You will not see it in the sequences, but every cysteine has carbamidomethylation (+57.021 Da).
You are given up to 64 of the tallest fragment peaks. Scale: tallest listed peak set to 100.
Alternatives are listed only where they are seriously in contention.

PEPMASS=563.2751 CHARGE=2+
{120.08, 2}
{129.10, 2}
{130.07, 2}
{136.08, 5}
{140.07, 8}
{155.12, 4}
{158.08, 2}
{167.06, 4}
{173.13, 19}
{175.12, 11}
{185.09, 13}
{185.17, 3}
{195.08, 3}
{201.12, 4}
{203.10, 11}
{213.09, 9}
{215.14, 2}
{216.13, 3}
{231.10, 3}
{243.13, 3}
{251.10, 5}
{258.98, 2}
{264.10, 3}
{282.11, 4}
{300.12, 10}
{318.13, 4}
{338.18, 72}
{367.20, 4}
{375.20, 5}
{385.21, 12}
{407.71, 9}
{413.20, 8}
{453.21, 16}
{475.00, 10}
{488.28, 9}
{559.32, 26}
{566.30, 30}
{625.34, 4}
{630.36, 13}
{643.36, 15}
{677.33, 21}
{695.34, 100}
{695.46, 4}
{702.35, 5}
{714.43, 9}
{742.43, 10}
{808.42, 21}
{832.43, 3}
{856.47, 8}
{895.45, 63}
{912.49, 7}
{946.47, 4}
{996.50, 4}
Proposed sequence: ETSIELDYR 0.99
PTMs: none
Molecular formula: C48H76N12O19
Explained intensity: 66%
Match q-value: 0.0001
Protein: Diphthine--ammonia ligase (LOC113496068, A0A7E5VRQ0)
Residues: 316-324
Taxon: Trichoplusia ni
Measured neutral mass: 1124.536 Da
Order not fixed by the main ion series: none
Identified fragments: immonium Y at 136.08, int. SI-CO at 173.13, y1 at 175.12, int. SI at 201.12, a2 at 203.10, b2-H2O at 213.09, int. IE-CO at 215.14, b2 at 231.10, int. IE at 243.13, b3-H2O at 300.12, b3 at 318.13, y2 at 338.18, b4-H2O at 413.20, y3 at 453.21, y4 at 566.30, y5-H2O at 677.33, y5 at 695.34, y6 at 808.42, y7 at 895.45, y8 at 996.50

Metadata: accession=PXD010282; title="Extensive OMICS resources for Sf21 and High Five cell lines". Species in the dataset: Spodoptera frugiperda and Trichoplusia ni. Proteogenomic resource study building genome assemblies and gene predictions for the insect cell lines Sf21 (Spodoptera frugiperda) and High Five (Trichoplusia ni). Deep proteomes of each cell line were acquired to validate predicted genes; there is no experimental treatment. Proteins were cut into peptides with trypsin. Fragment peaks have been charge-reduced to 1+ wherever their charge could be determined.